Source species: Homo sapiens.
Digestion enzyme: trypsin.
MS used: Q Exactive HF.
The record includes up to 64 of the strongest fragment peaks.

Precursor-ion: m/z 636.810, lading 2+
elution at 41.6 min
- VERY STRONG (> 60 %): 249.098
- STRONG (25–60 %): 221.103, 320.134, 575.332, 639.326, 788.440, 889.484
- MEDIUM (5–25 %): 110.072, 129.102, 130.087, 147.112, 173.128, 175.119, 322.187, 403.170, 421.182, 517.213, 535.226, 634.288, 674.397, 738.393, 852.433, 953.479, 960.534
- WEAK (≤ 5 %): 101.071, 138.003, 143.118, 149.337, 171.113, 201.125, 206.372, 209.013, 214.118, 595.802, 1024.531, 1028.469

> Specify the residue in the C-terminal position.
The residue is arginine (R).

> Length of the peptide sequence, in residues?
It has 11 residues.

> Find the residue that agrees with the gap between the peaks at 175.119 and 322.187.
Gap of 147.068 observed, consistent with residue mass 147.068 for phenylalanine (F).

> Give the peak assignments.
y1 = 175.119 | y2 = 322.187 | y5 = 639.326 | y6 = 738.393 | y7 = 852.433 | y8 = 953.479 | y9 = 1024.531 | b2 = 249.098 | b3 = 320.134 | b4 = 421.182 | b5 = 535.226 | b6 = 634.288 | y5-CH4SO = 575.332 | y6-CH4SO = 674.397 | y7-CH4SO = 788.440 | y8-CH4SO = 889.484 | b4-H2O = 403.170 | b5-H2O = 517.213 | a2 = 221.103 | int GI-CO = 143.118 | int GI = 171.113 | int NV = 214.118 | immonium Q = 101.071 | immonium H = 110.072

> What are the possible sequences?
(-17.03)-QHATNVGIM(+15.99)FR
ID confidence: confident
Close rivals: none in contention